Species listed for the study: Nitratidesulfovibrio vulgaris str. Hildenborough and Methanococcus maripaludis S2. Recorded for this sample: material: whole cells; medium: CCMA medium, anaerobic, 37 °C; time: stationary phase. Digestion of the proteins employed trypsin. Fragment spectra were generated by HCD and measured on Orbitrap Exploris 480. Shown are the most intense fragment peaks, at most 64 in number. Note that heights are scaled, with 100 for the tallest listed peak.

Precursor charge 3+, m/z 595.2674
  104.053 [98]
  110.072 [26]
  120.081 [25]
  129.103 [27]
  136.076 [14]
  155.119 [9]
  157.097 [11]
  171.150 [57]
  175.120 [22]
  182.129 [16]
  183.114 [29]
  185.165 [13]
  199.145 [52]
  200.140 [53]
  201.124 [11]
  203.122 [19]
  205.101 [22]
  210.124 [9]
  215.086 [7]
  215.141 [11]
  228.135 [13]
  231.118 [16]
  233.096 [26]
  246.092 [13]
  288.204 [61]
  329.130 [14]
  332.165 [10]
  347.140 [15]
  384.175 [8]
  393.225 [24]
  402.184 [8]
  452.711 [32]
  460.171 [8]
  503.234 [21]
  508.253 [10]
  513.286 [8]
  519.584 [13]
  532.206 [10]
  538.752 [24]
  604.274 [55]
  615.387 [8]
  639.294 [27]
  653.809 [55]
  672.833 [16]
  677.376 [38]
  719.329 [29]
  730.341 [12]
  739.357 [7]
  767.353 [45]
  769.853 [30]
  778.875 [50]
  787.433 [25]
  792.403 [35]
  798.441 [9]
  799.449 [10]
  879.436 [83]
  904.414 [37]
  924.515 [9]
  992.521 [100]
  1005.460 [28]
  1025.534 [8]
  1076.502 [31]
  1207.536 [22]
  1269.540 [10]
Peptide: GGMTMVMATHQMDFAR
ID confidence: confident
Lower-ranked matches: n/a
Mods: none; Monoisotopic mass: 1782.7674 Da; Error: +7.3 ppm; Bond coverage: 12 of 15; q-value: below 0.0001; From protein: Amino acid ABC transporter, ATP-binding protein (DVU_0388, Q72F27); Residues: 193-208; Species: Nitratidesulfovibrio vulgaris; Observed mass: 1782.780 Da
Annotation:
104.053	immonium M
110.072	immonium H
120.081	immonium F
175.120	y1
203.122	int(MV-CO)
205.101	int(MT-CO)
215.086	int(MT-H2O)
231.118	int(MV)
233.096	int(MT)
246.092	b3
329.130	b4-H2O
332.165	int(TMV)
347.140	b4
393.225	y3
452.711	y7²⁺
460.171	b5-H2O
503.234	y8²⁺
508.253	y4
538.752	y9²⁺
604.274	y10²⁺
639.294	y5
653.809	y11²⁺
719.329	y12²⁺
767.353	y6
769.853	y13²⁺
904.414	y7
1005.460	y8
1076.502	y9
1207.536	y10